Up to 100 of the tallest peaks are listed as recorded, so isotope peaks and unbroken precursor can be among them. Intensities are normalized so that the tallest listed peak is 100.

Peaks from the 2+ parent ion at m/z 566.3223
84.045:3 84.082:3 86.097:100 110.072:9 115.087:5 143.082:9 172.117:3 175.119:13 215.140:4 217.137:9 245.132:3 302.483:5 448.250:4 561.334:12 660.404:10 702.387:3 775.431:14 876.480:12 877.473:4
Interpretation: AAITDVITTAR
Confidence: 0.99
Formula: C48H86N14O17 | Mass error: +0.5 ppm | Share of listed intensity explained: 81% | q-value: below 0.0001
Assigned peaks:
imm(L/I)	86.097
a2	115.087
b2	143.082
y1	175.119
int(IT)	215.140
y4	448.250
y5	561.334
y6	660.404
y7	775.431
y8	876.480

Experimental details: Sample origin: Microbacterium sp. LEw-1055. Sample details: strain: Viu22. Digestion was done with trypsin. Run on Q Exactive HF.